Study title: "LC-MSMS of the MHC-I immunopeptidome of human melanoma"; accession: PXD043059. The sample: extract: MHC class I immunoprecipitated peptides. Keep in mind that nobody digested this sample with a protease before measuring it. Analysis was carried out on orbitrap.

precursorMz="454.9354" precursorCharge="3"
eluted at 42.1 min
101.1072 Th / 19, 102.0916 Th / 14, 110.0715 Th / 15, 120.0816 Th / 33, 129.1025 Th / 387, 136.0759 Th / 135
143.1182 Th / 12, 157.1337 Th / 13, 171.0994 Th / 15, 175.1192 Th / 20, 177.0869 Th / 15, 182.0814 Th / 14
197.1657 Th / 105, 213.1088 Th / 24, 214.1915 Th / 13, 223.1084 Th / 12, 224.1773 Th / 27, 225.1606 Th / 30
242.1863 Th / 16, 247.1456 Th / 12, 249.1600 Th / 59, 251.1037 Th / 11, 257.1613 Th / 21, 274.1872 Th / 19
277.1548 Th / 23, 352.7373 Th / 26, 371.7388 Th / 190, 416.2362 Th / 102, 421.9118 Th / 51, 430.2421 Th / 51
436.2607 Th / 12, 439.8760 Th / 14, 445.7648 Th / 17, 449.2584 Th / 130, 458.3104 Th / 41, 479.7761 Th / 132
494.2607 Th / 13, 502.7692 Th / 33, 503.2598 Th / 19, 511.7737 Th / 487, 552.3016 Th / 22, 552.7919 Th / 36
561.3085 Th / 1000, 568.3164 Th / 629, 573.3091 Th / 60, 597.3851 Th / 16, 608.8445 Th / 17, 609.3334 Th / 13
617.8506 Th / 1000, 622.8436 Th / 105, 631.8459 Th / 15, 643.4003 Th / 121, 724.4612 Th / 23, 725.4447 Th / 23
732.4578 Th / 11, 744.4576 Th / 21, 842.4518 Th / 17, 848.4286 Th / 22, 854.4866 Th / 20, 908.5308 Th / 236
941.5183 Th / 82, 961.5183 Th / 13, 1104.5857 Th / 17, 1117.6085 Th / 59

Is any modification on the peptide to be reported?
No, there is none to report.

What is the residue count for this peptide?
Number of residues: 11.

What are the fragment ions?
274.1872 y2; 458.3104 y4; 371.7388 y6++; 436.2607 y7++; 479.7761 y8++; 561.3085 y9++; 617.8506 y10++; 242.1863 b2; 257.1613 y2-NH3; 597.3851 y5-NH3; 725.4447 y6-NH3; 854.4866 y7-NH3; 941.5183 y8-NH3; 1104.5857 y9-NH3; 552.3016 y9-H2O++; 552.7919 y9-NH3++; 608.8445 y10-H2O++; 609.3334 y10-NH3++; 224.1773 b2-H2O; 225.1606 b2-NH3; 101.1072 a1; 214.1915 a2; 449.2584 precursor-NH3+++; 223.1084 int(YS-CO); 249.1600 int(LY-CO); 251.1037 int(YS); 277.1548 int(LY); 136.0759 imm Y

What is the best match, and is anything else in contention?
KLYSEQRAIRV
Confidence: 99%

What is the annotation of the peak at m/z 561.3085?
The peak at m/z 561.3085 is the ion y9++, which here means the last 9 residues (YSEQRAIRV), charge 2+.

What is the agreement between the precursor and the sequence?
That is an error of +4.7 ppm, since the calculated m/z is 454.9333.

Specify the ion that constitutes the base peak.
m/z 617.8506, ion y10++, the last 10 residues (LYSEQRAIRV), charge 2+.